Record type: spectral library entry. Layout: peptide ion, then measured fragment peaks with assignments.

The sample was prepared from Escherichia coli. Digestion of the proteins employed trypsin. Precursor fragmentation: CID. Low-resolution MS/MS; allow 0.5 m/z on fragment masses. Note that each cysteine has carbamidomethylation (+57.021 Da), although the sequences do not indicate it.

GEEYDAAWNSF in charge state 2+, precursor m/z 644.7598
<peaks>
553.11: 1000 [y4]
627.02: 994
736.18: 877 [b7]
635.49: 807 [precursor-18^2+]
624.10: 779 [y5]
665.16: 581 [b6]
922.22: 555 [b8]
492.99: 449
448.12: 338
1103.48: 313
1140.49: 294
626.18: 291
562.27: 291
613.20: 272
861.31: 264
636.19: 263
1012.47: 259
561.20: 254
737.13: 248 [b7 iso1]
840.37: 241
355.03: 240
367.10: 220 [y3]
609.03: 219
614.35: 216
554.17: 204 [y4 iso1]
674.23: 199
675.32: 198
727.33: 198
810.23: 196 [y7]
625.10: 189 [y5 iso1]
990.39: 175
587.41: 172
552.30: 168
1104.47: 168
880.58: 166
506.90: 161
695.23: 160 [y6]
474.99: 155
923.19: 152 [b8 iso1]
1141.55: 150
594.10: 150 [b5]
449.09: 150
862.31: 149
479.14: 148 [b4]
595.18: 147
666.06: 142 [b6 iso1]
822.38: 139
628.18: 134
570.93: 128
579.04: 126
726.38: 121
860.36: 113
607.19: 113 [y5-17]
490.99: 112
357.01: 105
527.08: 104
841.37: 104
709.30: 100
427.19: 99
600.19: 99
578.12: 99
774.37: 98
1036.29: 98 [b9]
621.98: 97
391.06: 96
621.25: 93
580.04: 91
811.14: 91 [y7 iso1]
276.14: 91
609.90: 91
596.24: 91
543.17: 89
563.14: 89
338.99: 89
569.93: 86
839.38: 86
482.97: 86
253.08: 85 [y2]
528.20: 85
581.06: 84
564.96: 83
696.16: 81 [y6 iso1]
549.19: 81
991.40: 79
597.14: 78
601.05: 78
428.10: 77
586.14: 77
1013.40: 74
576.19: 73 [b5-18]
372.98: 73
598.39: 73
568.75: 72
454.97: 71
897.44: 71
708.38: 70
545.22: 69
676.46: 68
823.40: 68
617.23: 67
</peaks>
ID confidence: 0.99

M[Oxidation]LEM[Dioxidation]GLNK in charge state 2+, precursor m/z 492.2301
<peaks>
483.33: 1000 [precursor-18^2+]
460.31: 792
723.26: 489 [y6]
486.46: 440
484.14: 391
474.32: 389
487.20: 280
699.26: 229
475.10: 201
724.17: 181 [y6 iso1]
471.05: 180
261.06: 176 [y2 or b2]
739.32: 153
770.36: 150
594.16: 148 [y5]
233.07: 141 [a2]
462.89: 140
465.41: 135
787.16: 134
385.69: 130
428.89: 118
399.52: 117
780.23: 116
377.12: 115
461.22: 112
390.07: 105 [b3]
837.22: 102 [b7]
838.30: 99
700.25: 96
416.90: 96
454.64: 95
374.10: 95 [y3]
431.04: 95
673.90: 94
612.17: 91
246.13: 89
214.04: 88
378.84: 88
437.70: 86
448.96: 85
653.80: 84
740.25: 79
553.12: 73 [b4]
551.15: 71
340.84: 70
362.61: 70
480.68: 69
450.39: 67
389.12: 66
351.02: 64
354.20: 64
451.42: 64
680.17: 63
771.32: 62
781.35: 60
511.07: 58
476.11: 57
610.20: 57 [b5]
836.35: 56 [y7]
375.06: 55
285.00: 54
725.06: 54
186.06: 54
593.05: 53
477.26: 52
595.09: 51 [y5 iso1]
169.12: 50
373.03: 50
432.12: 49
674.60: 47
204.19: 45
230.14: 44
705.17: 44
751.28: 43
420.83: 42
616.36: 40
596.10: 40
390.94: 40 [b3 iso1]
481.53: 40
552.11: 39
706.22: 39
571.35: 39
147.04: 38 [y1]
400.59: 38
466.21: 35
839.24: 35
667.12: 35
457.07: 34
407.18: 34
701.05: 33
397.84: 32
752.30: 32
659.48: 32
285.96: 31
406.15: 31
681.30: 31
376.50: 31
779.27: 31
614.12: 30
811.33: 30
</peaks>
ID confidence: 0.90